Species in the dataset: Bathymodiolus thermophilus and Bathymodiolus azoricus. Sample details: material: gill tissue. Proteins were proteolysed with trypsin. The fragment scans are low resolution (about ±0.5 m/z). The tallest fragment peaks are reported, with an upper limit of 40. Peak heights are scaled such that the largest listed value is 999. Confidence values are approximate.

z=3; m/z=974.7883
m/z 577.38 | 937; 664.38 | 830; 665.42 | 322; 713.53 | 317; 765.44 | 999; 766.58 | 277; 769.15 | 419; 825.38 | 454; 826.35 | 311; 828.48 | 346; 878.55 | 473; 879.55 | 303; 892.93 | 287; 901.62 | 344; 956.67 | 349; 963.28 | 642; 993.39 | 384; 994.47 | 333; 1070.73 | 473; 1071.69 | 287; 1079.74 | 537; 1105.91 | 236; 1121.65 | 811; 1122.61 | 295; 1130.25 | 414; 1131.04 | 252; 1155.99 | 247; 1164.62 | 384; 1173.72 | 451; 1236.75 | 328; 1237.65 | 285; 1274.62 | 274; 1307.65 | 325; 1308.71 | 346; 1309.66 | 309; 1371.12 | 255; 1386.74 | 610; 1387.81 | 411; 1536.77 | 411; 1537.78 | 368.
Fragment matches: 577.38 y5, 664.38 y6, 765.44 y7, 878.55 y8, 1121.65 y10, 1236.75 y11, 1536.77 y14, 769.15 y14 2+, 825.38 y15 2+, 1105.91 y20 2+, 828.48 b7, 1386.74 b12, 901.62 b16 2+, 1079.74 b19 2+, 1130.25 b20 2+, 1173.72 b21 2+, 713.53 b6 or b13-H2O 2+, 665.42 y6 iso1, 766.58 y7 iso1, 879.55 y8 iso1, 1122.61 y10 iso1, 1237.65 y11 iso1, 1387.81 b12 iso1, 1537.78 y14 iso1
Call: NLDKIEDTDNDIGDQDQDITSPFSVK (90%)
Mods: none
Chemical formula: C122H192N32O51
Calculated mass: 2921.3414 Da
Precursor error: +0.6 ppm
Matched intensity: 67%
Residues the ladder does not order: N1-E6, T8-D11, G13-Q15, Q17-D18, P22-K26